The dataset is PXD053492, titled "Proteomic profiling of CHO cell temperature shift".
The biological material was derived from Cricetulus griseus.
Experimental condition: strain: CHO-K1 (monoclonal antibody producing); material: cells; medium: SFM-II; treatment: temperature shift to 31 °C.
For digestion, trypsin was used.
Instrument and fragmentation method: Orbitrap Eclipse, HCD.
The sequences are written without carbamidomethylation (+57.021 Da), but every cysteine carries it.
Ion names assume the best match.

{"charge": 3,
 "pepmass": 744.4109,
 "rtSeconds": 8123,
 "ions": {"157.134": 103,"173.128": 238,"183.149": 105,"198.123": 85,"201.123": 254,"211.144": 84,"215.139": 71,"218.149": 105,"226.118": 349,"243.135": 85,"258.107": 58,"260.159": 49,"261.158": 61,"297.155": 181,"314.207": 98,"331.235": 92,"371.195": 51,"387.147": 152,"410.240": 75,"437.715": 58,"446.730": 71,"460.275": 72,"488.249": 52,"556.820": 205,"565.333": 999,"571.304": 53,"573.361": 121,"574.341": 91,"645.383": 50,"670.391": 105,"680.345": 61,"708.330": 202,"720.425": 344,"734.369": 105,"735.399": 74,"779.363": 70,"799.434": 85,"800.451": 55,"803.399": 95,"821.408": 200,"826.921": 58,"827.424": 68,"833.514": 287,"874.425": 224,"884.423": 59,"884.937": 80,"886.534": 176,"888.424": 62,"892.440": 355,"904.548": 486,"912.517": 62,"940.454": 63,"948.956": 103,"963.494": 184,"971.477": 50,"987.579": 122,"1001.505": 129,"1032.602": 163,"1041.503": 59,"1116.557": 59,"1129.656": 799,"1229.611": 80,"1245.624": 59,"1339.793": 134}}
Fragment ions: 218.149 = y2 +AK; 331.235 = y3 +L; 460.275 = y4 +E; 573.361 = y5 +L; 720.425 = y6 +F; 833.514 = y7 +I; 904.548 = y8 +A; 1032.602 = y9 +Q; 1129.656 = y10 +P; 565.333 = y10^2+; 1339.793 = y12 +PL; 201.123 = b2 +SL; 314.207 = b3 +I; 571.304 = b5 +EQ; 734.369 = b6 +Y; 821.408 = b7 +S; 892.440 = b8 +A; 886.534 = y8-18; 556.820 = y10-17^2+; 803.399 = b7-18; 874.425 = b8-18; 971.477 = b9-18; 173.128 = a2; 183.149 = internal-PL-28; 198.123 = internal-PQ-28; 211.144 = internal-PL; 215.139 = internal-IE-28; 226.118 = internal-PQ; 243.135 = internal-IE; 258.107 = internal-EQ; 261.158 = internal-IF; 297.155 = internal-PQA; 410.240 = internal-LPQA; 670.391 = internal-PQAIFL
Proposed peptide: SLIEQYSAPLPQAIFLELAK
Confidence: 0.99
Alternative assignments: nothing close
Calculated monoisotopic mass: 2230.2249 Da; Explained intensity: 74%; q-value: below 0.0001; Precursor neutral mass: 2230.211 Da